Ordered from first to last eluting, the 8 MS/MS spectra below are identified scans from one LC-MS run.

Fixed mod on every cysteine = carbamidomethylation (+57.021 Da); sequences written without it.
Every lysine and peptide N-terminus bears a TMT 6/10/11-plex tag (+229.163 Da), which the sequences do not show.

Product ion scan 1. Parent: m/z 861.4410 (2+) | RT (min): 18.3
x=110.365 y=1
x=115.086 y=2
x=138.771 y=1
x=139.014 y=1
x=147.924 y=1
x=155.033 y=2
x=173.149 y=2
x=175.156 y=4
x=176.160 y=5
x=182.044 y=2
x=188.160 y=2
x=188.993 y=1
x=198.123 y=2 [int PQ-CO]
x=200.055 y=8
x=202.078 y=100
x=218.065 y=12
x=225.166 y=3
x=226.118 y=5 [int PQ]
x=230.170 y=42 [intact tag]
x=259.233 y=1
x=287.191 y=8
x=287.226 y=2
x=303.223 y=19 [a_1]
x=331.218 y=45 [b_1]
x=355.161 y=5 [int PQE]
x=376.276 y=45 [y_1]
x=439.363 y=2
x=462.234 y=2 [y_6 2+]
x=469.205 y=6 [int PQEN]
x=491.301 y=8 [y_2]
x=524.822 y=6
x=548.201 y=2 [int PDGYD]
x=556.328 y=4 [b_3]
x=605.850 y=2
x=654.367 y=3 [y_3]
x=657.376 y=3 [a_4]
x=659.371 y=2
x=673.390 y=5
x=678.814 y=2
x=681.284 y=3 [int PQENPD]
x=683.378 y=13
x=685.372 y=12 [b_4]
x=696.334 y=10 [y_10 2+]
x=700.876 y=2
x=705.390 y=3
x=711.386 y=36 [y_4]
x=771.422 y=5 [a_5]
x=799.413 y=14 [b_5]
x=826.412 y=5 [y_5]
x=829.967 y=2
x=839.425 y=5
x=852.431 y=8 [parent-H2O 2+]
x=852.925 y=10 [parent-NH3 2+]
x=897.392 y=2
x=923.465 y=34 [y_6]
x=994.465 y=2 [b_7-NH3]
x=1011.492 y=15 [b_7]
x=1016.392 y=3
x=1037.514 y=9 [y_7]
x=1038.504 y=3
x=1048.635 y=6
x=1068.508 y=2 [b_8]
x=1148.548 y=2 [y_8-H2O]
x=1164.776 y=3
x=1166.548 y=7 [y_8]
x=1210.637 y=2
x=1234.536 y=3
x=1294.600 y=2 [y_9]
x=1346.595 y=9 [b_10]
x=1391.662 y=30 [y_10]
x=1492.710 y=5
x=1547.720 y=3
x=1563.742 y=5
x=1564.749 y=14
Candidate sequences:
#1 TPQENPDGYDK, 0.99
Elemental formula: C69[13C]8H118N16[15N]2O26 | Calculated mass: 1720.8674 Da | Precursor mass error: +0.0 ppm | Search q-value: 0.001

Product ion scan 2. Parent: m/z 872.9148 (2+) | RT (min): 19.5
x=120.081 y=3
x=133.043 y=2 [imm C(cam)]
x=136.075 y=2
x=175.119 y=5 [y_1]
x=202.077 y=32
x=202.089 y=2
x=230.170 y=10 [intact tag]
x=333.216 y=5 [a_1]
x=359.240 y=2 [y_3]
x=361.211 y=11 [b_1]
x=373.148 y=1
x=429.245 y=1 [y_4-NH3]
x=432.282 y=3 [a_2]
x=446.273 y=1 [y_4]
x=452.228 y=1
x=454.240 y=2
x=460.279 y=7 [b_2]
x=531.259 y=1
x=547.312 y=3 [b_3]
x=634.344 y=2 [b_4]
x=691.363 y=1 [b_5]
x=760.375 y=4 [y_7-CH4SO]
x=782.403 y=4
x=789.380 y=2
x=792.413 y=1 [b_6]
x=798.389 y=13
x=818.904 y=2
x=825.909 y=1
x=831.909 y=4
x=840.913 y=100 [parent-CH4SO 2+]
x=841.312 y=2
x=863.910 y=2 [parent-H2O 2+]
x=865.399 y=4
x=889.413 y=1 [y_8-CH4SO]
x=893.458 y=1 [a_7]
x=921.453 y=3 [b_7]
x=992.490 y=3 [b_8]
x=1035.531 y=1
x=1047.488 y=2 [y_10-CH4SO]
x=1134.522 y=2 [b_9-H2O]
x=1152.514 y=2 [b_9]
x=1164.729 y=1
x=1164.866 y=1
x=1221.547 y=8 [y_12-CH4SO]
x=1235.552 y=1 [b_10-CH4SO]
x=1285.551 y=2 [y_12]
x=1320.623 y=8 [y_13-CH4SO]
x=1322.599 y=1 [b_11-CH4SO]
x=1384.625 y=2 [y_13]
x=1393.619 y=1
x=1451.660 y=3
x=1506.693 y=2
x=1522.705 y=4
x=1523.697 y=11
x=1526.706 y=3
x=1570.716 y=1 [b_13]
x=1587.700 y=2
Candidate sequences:
#1 MVSSGTEACM[Oxidation]SAIR, 0.99
Elemental formula: C66[13C]4H122N19[15N]O25S3 | Calculated mass: 1743.8157 Da | Precursor mass error: -0.4 ppm | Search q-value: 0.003

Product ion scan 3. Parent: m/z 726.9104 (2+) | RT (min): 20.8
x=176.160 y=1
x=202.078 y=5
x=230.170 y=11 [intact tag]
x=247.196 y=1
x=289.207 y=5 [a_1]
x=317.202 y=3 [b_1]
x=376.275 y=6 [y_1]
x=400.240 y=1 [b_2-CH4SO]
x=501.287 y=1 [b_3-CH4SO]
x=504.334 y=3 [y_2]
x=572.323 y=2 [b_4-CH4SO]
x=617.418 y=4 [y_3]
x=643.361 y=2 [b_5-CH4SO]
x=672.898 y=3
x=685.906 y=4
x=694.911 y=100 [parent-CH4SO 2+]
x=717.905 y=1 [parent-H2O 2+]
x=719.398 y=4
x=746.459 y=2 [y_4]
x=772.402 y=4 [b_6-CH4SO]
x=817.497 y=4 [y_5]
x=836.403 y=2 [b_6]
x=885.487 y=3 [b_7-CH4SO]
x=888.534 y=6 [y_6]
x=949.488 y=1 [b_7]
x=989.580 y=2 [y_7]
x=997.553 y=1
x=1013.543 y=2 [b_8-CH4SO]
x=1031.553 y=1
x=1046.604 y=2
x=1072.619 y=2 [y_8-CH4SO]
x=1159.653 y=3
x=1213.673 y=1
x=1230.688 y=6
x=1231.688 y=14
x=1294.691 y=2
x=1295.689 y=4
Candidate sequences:
#1 SM[Oxidation]TAAELQK, 0.99
Elemental formula: C56[13C]8H111N13[15N]2O20S | Calculated mass: 1451.8060 Da | Precursor mass error: +0.2 ppm | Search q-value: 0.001

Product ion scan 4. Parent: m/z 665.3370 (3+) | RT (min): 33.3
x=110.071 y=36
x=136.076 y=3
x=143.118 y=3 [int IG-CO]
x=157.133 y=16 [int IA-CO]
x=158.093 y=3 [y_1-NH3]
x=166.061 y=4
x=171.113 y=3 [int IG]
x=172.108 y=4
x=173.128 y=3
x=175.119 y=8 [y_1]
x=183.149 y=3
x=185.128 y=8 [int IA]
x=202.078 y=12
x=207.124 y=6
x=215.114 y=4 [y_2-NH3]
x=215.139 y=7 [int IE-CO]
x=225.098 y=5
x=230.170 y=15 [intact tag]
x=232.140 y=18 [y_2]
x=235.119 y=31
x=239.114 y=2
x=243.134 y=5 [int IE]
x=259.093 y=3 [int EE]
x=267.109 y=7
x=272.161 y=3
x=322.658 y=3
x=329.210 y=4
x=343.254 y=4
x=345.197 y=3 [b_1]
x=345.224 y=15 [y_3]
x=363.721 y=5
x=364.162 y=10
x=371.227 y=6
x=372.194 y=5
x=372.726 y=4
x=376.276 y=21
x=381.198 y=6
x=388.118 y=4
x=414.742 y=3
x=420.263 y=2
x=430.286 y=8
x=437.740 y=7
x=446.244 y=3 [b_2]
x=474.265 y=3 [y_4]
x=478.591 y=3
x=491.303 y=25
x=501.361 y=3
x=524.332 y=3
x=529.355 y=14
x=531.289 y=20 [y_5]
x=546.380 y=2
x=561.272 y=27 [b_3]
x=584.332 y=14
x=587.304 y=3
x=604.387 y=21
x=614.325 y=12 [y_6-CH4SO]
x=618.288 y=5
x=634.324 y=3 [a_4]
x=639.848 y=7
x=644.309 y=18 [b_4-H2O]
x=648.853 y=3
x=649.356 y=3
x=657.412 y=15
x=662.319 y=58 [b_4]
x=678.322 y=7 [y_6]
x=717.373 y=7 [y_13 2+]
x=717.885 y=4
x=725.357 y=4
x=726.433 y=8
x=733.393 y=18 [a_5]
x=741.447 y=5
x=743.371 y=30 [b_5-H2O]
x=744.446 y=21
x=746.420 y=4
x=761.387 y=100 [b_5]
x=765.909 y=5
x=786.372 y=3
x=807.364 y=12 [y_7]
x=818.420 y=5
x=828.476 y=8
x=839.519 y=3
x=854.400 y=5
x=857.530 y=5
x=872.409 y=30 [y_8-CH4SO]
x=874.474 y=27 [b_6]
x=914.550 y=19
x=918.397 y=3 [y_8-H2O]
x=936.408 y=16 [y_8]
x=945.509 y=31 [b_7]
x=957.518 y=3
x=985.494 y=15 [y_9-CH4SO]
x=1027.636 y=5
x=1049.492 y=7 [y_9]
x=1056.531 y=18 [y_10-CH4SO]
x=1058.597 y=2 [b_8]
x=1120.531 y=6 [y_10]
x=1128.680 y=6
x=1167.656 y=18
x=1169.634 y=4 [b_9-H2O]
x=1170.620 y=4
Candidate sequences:
#1 DTDTVIAIEEM[Oxidation]GEIGR, 0.99
Elemental formula: C80[13C]4H141N20[15N]O32S | Calculated mass: 1992.9877 Da | Precursor mass error: +0.7 ppm | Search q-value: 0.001

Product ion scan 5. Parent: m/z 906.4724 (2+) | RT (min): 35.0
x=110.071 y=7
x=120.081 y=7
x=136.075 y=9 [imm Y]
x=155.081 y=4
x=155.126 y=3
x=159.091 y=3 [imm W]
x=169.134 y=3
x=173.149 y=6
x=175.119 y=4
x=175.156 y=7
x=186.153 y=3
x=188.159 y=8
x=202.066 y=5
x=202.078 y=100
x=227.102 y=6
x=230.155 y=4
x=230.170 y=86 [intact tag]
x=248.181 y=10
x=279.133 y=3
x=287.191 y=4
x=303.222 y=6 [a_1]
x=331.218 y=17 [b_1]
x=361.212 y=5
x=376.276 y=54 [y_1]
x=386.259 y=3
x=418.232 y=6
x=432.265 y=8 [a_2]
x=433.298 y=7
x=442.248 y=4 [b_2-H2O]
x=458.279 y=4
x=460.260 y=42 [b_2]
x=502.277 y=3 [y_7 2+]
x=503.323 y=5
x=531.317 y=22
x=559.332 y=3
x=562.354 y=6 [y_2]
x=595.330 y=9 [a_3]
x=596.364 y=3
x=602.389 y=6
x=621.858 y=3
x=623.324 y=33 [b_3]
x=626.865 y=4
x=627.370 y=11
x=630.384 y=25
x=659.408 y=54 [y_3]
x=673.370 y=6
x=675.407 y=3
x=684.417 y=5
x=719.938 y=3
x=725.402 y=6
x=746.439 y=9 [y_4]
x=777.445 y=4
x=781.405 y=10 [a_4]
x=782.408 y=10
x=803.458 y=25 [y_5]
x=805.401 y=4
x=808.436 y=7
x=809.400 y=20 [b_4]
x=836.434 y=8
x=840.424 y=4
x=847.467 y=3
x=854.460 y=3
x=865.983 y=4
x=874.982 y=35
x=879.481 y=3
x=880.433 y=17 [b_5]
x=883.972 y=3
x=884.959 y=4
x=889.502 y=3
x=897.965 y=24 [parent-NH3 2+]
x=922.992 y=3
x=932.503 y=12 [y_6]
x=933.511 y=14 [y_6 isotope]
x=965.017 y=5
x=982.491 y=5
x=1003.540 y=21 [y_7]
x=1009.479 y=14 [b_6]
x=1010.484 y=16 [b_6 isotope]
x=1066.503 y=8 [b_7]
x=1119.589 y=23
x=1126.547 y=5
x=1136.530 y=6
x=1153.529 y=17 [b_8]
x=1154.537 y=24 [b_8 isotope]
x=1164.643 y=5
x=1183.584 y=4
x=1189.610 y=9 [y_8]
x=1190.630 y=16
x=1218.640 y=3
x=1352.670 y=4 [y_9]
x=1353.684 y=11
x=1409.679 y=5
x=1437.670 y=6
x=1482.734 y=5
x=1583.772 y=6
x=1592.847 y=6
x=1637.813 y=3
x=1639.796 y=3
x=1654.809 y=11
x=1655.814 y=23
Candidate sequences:
#1 TEYWAEGSPWK, 0.99
Elemental formula: C80[13C]8H124N16[15N]2O23 | Calculated mass: 1810.9296 Da | Precursor mass error: +0.4 ppm | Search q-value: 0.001

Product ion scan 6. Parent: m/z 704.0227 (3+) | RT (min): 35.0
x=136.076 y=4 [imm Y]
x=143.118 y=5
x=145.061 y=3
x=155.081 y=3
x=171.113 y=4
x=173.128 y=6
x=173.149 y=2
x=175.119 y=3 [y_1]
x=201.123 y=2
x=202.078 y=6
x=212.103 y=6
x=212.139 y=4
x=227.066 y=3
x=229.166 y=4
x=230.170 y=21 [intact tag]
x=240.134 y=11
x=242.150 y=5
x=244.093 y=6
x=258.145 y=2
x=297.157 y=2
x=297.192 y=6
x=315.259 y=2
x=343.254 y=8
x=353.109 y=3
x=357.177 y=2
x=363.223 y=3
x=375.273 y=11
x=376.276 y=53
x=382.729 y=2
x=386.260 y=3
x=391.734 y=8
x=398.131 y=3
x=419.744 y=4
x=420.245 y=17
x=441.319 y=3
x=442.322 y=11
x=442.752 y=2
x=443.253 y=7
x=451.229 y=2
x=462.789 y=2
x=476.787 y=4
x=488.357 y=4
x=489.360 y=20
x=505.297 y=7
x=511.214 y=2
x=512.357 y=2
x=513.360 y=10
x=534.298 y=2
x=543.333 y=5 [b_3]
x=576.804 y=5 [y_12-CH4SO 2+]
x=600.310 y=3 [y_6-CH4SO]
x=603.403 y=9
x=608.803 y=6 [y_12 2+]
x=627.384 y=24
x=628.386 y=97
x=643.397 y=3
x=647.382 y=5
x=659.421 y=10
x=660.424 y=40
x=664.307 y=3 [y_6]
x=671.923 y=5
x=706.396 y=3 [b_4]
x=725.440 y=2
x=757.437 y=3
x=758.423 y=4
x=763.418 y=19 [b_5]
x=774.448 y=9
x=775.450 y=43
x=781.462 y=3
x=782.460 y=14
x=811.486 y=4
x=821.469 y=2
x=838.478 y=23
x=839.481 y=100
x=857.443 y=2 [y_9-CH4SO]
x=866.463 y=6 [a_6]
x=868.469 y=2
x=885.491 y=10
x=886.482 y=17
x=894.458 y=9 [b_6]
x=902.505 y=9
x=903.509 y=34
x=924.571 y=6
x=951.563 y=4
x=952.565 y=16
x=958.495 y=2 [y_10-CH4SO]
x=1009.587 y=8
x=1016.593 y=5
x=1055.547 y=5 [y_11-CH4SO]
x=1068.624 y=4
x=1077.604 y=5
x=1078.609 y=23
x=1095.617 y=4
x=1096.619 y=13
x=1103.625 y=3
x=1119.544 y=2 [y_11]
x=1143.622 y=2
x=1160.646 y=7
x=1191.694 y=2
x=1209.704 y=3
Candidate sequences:
#1 ALEYGMPPTSGLGIGM[Oxidation]DR, 0.90
Elemental formula: C88[13C]4H149N22[15N]O29S2 | Calculated mass: 2109.0438 Da | Precursor mass error: +1.2 ppm | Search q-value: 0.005
Likely interfering peptide: LVADPGGIGSIQDGNIK [z=3] - 376.276 y_1, 442.322 b_2, 489.360 y_2, 513.360 b_3, 603.403 y_3, 628.386 b_4, 660.424 y_4, 725.440 b_5, 775.450 y_5, 782.460 b_6, 839.481 b_7, 903.509 y_6, 952.565 b_8, 1009.587 b_9, 1016.593 y_7, 1096.619 b_10, 1103.625 y_8, 1160.646 y_9, 1209.704 b_11

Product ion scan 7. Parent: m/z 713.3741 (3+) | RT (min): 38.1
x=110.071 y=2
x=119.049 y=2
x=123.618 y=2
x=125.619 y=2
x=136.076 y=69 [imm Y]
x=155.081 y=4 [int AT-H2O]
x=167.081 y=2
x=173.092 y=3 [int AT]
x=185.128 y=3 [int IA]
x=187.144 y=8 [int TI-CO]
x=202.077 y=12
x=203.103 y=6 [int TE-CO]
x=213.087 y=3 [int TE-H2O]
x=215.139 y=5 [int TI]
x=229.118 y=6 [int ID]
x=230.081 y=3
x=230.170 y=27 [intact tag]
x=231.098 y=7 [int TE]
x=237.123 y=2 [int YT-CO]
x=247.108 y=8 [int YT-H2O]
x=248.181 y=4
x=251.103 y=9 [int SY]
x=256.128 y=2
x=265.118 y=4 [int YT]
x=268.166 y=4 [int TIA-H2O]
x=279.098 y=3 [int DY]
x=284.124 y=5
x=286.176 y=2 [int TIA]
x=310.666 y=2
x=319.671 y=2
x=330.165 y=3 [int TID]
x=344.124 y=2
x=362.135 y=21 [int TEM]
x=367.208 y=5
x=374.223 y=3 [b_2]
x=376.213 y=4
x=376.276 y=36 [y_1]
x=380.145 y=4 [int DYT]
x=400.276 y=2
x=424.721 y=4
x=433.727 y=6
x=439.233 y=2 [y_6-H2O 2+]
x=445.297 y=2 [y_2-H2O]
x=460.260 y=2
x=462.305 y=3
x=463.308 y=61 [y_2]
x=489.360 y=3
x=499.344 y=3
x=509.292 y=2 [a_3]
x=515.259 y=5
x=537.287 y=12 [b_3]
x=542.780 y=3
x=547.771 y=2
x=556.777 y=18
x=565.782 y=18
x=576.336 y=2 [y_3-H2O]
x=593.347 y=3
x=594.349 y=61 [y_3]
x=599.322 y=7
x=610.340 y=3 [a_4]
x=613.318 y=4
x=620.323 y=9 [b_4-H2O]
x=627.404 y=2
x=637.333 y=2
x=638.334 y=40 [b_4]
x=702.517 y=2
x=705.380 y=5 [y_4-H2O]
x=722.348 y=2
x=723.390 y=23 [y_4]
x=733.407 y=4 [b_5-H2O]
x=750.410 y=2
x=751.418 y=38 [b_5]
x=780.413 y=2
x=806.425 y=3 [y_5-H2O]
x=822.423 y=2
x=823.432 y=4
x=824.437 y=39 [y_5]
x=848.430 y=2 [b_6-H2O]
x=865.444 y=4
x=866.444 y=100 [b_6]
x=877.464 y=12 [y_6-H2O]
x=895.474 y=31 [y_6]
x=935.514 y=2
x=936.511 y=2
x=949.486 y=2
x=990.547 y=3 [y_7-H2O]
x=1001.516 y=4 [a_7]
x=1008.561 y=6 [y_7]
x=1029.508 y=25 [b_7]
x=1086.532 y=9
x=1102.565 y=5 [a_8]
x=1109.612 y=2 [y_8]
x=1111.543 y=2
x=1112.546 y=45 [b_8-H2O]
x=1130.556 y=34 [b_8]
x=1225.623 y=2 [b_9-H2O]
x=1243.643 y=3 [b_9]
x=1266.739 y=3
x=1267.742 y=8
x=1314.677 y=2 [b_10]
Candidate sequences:
#1 GSYTIDYTIATEMSK, 0.99
Elemental formula: C89[13C]8H154N18[15N]2O31S | Calculated mass: 2137.1019 Da | Precursor mass error: -0.7 ppm | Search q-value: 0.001

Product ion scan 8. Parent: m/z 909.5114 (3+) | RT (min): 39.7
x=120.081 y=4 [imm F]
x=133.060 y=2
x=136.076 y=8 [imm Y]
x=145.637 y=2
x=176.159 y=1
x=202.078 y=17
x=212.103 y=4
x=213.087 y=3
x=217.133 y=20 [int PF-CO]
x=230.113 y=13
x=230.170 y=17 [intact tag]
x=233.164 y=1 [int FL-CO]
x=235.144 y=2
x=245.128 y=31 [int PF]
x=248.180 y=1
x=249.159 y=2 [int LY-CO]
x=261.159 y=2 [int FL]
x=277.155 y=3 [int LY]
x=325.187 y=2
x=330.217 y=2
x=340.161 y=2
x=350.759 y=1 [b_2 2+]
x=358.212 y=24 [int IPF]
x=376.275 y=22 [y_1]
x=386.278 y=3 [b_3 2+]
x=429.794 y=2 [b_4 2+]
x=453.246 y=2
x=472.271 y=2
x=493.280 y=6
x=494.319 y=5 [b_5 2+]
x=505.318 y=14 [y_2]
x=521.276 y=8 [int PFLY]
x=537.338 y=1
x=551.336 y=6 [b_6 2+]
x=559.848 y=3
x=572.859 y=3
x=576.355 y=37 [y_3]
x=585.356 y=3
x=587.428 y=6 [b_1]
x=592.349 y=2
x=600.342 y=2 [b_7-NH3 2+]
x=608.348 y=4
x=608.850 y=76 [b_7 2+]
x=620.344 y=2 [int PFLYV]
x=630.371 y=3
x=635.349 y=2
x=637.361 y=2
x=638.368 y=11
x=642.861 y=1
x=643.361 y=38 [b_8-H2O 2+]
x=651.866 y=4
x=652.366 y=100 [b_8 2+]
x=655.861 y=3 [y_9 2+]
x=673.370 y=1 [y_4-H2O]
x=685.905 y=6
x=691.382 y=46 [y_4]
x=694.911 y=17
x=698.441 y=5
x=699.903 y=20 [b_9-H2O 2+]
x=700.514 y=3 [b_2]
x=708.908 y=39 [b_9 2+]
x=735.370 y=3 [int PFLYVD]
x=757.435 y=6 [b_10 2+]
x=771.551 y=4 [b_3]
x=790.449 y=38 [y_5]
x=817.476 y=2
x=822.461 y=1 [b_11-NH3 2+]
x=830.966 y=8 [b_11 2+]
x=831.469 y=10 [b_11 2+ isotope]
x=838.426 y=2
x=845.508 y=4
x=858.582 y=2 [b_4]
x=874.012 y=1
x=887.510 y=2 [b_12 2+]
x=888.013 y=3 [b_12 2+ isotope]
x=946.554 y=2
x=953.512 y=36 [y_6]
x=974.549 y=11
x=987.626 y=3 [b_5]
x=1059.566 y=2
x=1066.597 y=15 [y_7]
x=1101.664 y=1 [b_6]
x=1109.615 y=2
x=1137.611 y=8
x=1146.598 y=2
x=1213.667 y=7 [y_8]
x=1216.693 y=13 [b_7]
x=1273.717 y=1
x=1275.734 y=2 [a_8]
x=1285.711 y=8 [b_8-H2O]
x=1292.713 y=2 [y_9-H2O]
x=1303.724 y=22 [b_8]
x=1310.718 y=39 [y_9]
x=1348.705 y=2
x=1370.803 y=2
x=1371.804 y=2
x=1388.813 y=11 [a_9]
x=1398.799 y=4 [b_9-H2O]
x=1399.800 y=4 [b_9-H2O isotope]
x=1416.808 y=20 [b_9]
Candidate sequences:
#1 KLASENDSIPFLYVDAEK, 0.99
Elemental formula: C116[13C]12H203N24[15N]3O37 | Calculated mass: 2725.5147 Da | Precursor mass error: -0.8 ppm | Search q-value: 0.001

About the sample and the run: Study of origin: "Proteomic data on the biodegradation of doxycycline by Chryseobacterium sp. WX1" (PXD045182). Sample: Chryseobacterium sp. P567. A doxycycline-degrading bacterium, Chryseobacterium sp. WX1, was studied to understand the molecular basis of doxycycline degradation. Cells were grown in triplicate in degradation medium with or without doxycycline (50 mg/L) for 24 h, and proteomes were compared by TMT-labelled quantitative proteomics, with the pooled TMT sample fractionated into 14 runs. Experimental condition: strain: WX1; material: cells; time: 24 h; medium: doxycycline degradation medium. For digestion, trypsin was used. Spectra from Orbitrap Exploris 480, fragmentation method HCD.